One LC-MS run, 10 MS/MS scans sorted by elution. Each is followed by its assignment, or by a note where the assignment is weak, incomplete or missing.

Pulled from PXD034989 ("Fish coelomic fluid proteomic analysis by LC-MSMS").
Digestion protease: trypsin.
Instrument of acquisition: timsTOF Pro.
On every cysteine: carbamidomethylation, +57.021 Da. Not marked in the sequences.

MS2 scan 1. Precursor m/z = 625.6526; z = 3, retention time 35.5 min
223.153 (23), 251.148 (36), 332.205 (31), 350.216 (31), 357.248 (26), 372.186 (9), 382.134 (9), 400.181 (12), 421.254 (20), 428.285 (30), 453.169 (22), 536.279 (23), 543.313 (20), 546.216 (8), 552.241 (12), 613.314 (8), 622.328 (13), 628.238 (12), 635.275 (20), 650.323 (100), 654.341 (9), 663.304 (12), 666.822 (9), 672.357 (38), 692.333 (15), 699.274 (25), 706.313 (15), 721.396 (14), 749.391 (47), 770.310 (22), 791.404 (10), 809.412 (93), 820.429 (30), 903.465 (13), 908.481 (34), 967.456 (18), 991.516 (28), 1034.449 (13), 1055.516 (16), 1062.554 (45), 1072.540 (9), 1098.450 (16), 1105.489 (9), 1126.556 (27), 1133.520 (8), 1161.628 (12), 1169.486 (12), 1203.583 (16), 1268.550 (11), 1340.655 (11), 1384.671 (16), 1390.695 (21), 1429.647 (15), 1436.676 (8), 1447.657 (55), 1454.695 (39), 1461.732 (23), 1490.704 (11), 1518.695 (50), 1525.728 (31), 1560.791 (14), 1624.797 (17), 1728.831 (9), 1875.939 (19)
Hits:
1. HLVANNVAM[+15.9949]VHEDAPLK picked at isotope +1, highly likely
Peaks accounted for: 809.412: y7 | 1062.554: y10-CH4SO | 672.357: y6 | 251.148: b2 | 908.481: y8 | 350.216: b3 | 332.205: b3-H2O | 428.285: y4 | 991.516: y9-CH4SO | 1126.556: y10 | 357.248: y3 | 223.153: a2 | 453.169: internal HEDA | 421.254: b4 | 543.313: y5 | 1055.516: y9 | 1429.647: b13-NH3 | 1161.628: y11-CH4SO | 791.404: y7-H2O | 382.134: internal HED | 654.341: y6-H2O | 1436.676: y13-NH3 | 613.314: y11(2+)

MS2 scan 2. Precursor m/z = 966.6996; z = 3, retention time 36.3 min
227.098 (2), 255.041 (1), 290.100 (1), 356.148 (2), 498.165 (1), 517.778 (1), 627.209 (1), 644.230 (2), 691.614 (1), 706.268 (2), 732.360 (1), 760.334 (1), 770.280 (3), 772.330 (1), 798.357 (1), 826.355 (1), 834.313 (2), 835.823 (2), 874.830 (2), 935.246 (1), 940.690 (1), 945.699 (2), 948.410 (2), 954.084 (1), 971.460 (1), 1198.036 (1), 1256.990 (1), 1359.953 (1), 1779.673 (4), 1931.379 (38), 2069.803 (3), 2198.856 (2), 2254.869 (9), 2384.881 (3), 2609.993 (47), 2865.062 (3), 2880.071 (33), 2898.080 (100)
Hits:
1. QCPEEGECQIQEDHCGDM[+15.9949]FACGPK, highly likely
Peaks accounted for: 2898.080: p | 2609.993: y22 | 2254.869: y19 | 770.280: y13(2+) | 644.230: b5 | 834.313: y14(2+) | 826.355: y7 | 627.209: b5-NH3 | 1256.990: y21(2+) | 498.165: b4-NH3

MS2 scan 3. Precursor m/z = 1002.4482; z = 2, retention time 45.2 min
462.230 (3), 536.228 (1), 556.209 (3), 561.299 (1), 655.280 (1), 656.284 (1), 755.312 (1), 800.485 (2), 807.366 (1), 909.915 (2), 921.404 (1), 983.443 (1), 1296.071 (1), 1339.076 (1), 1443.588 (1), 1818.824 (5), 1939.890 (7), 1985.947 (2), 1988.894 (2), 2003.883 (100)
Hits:
1. ADFKVDEDTTVQVDM[+15.9949]M[+15.9949]K, highly likely
Peaks accounted for: 2003.883: p | 556.209: y4 | 462.230: b4 | 561.299: b5 | 656.284: y11-NH3(2+) | 1443.588: y12 | 983.443: y8 | 655.280: y5

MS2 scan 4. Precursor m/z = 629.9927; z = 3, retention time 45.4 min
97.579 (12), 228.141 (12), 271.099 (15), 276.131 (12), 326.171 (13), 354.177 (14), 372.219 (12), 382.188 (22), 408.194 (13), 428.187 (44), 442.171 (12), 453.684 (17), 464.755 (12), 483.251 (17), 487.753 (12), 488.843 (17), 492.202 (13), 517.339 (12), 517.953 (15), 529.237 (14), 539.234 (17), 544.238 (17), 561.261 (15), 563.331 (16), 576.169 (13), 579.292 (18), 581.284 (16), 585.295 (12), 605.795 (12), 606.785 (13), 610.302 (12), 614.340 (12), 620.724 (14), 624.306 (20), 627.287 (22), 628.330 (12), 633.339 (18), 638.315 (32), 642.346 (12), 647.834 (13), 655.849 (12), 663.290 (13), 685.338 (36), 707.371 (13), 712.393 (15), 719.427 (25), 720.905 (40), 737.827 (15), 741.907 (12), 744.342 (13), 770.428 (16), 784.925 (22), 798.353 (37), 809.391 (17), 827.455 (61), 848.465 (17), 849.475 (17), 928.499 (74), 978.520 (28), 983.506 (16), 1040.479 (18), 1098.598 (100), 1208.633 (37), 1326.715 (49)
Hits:
1. GDFQLTQGLTGGGHFKPK, highly likely
Peaks accounted for: 1098.598: y11 | 928.499: y9 | 827.455: y8 | 720.905: y14(2+) | 1208.633: y12-H2O | 685.338: b14(2+) | 784.925: y15(2+) | 544.238: b5-NH3 | 849.475: y16-H2O(2+) | 770.428: y7 | 712.393: y14-NH3(2+) | 561.261: b5 | 655.849: y13-NH3(2+) | 464.755: y9(2+)

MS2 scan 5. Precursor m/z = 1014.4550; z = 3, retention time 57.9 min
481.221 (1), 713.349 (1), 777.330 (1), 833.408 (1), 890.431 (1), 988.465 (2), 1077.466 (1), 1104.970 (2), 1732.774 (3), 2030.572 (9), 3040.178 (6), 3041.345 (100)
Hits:
1. [-17.0265]-QRPDGSFKEDNPVYDTSMTGGLQGSESR, about even
Peaks accounted for: 3041.345: p | 1104.970: b20(2+) | 890.431: y9 | 833.408: y8

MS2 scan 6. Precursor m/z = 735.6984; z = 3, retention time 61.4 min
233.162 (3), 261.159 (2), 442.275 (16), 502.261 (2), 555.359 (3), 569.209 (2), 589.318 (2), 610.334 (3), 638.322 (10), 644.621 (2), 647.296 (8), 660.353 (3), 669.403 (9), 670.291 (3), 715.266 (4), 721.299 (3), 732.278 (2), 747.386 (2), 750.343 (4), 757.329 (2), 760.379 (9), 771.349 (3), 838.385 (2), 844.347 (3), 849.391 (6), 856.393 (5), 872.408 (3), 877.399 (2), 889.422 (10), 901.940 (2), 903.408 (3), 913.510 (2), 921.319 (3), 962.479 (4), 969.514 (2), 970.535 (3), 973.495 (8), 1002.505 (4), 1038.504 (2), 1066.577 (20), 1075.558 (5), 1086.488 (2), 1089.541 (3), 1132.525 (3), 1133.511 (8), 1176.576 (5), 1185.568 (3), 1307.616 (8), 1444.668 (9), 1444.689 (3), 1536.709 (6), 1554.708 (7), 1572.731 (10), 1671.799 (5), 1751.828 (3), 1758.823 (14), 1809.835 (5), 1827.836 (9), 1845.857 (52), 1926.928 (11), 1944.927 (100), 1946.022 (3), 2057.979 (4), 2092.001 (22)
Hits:
1. LFVSSVQHMSSIEINEEGAK, almost certain
Peaks accounted for: 1944.927: y18 | 1845.857: y17 | 2092.001: y19 | 1758.823: y16 | 1926.928: y18-H2O | 1572.731: y14 | 889.422: y8 | 760.379: y7 | 1827.836: y17-H2O | 1444.668: y13 | 647.296: y6 | 1307.616: y12 | 1554.708: y14-H2O | 1176.576: y11 | 1671.799: y15 | 1002.505: y9 | 1089.541: y10 | 233.162: a2 | 1185.568: b11-H2O | 261.159: b2

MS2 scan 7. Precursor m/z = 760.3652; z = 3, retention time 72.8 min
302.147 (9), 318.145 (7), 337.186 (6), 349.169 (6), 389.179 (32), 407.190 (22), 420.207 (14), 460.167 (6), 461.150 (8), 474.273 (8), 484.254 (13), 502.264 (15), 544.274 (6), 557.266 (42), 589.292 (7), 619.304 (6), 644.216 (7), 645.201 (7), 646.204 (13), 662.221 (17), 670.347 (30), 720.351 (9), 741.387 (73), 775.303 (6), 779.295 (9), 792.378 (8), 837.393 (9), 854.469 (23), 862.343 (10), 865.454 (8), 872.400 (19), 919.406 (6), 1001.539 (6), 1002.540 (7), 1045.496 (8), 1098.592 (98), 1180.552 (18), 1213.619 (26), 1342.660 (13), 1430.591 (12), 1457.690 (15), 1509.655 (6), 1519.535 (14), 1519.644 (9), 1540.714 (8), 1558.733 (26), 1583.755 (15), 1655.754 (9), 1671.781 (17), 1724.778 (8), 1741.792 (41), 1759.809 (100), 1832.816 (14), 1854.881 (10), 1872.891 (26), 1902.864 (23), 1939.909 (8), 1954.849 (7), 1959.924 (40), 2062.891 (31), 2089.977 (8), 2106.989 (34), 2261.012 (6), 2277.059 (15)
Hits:
1. ATFSISNTDEDPFIAIHADSK, almost certain
Peaks accounted for: 1759.809: y16 | 1098.592: y10 | 741.387: y7 | 557.266: y5 | 1741.792: y16-H2O | 1959.924: y18 | 2106.989: y19 | 389.179: b4-H2O | 670.347: y6 | 1872.891: y17 | 1213.619: y11 | 1558.733: y14 | 854.469: y8 | 407.190: b4 | 502.264: b5-H2O | 1457.690: y13 | 420.207: y4 | 1342.660: y12 | 1854.881: y17-H2O | 1655.754: y15-NH3 | 302.147: b3-H2O | 2089.977: y19-NH3 | 1045.496: y19-NH3(2+) | 1540.714: y14-H2O | 461.150: internal TDED | 1002.540: y9 iso1 | 589.292: b6-H2O | 1001.539: y9 | 460.167: internal NTDE | 919.406: b9-H2O | 349.169: y3

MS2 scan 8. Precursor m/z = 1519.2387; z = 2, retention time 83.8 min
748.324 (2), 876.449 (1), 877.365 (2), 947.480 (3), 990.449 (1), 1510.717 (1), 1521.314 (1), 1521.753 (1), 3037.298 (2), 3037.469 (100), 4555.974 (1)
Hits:
1. VVTVDTNFAPLDQQYGSIVLEDSQENR, about even
Peaks accounted for: 3037.469: p | 947.480: b9 | 877.365: y7 | 748.324: y6 | 990.449: y8 | 1510.717: p-NH3(2+) | 876.449: b8

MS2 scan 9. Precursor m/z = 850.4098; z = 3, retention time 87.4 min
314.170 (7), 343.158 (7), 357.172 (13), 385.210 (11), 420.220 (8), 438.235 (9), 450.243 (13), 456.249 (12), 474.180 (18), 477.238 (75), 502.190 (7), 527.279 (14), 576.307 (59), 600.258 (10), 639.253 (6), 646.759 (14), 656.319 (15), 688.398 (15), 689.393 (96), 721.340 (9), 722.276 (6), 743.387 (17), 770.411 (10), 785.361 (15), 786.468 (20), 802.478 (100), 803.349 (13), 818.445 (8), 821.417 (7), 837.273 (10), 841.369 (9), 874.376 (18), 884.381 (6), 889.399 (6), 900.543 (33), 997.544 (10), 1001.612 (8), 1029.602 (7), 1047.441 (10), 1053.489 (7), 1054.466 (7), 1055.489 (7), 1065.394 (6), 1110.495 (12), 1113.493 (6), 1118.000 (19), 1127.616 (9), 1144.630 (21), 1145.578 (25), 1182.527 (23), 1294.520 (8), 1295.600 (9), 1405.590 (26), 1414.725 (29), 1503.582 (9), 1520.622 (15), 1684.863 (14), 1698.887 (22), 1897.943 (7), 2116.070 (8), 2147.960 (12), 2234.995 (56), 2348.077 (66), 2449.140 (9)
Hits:
1. EALAAAEMNM[+15.9949]DEIDQVILVGGSTR, about even
2. EALAAAEM[+15.9949]NMDEIDQVILVGGSTR, about even
Same sequence; the site is what is uncertain.
Peaks accounted for under the best match: 802.478: y8 | 689.393: y7 | 477.238: y5 | 576.307: y6 | 1405.590: b13 | 1144.630: y11 | 656.319: b7 | 1520.622: b14 | 527.279: b6 | 456.249: b5 | 2147.960: y20-NH3 | 385.210: b4 | 1127.616: y11-NH3 | 438.235: b5-H2O | 1503.582: b14-NH3 | 420.220: y4 | 343.158: internal DQV | 314.170: b3 | 1029.602: y10 | 884.381: b9-NH3
Further peaks fit a co-eluting peptide: TVLSANAEHMAQIEGLMDDIDFK (3+), giving 1053.489: y9 | 1182.527: y10 | 2234.995: y20 | 2348.077: y21

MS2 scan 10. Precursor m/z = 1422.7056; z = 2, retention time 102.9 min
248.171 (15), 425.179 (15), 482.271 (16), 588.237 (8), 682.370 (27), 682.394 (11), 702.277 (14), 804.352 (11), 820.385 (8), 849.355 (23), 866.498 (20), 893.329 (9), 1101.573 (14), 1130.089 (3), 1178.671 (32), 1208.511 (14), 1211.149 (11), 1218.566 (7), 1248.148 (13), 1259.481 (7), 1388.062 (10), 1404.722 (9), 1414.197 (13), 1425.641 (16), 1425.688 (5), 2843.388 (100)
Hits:
1. [-17.0265]-QQNAYGGFSSTQDTVVALQALSLYATK, highly likely
Peaks accounted for: 1178.671: y11 | 682.370: y6 | 849.355: b8 | 866.498: y8 | 425.179: b4 | 702.277: b7 | 1414.197: p-NH3(2+) | 588.237: b5